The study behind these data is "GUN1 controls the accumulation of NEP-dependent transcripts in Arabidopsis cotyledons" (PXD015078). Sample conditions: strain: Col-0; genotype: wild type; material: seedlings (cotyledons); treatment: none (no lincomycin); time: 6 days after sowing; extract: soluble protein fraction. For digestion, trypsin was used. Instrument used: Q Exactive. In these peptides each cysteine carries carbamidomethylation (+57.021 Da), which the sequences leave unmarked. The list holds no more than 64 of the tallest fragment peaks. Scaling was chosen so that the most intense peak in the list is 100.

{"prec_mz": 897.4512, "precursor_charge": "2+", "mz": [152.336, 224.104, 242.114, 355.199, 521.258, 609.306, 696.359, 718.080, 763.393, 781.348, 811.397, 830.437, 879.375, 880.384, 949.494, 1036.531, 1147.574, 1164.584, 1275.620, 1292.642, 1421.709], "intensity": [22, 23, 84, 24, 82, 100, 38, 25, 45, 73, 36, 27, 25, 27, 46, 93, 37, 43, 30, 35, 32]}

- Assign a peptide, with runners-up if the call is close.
  ATSIEQQSSVNKGESTK
Confidence in the match: 99%

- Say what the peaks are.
  521.258  y5
763.393  y7
949.494  y9
1036.531  y10
1164.584  y11
1292.642  y12
811.397  y15++
1147.574  y11-NH3
1275.620  y12-NH3
242.114  b3-H2O
355.199  b4-H2O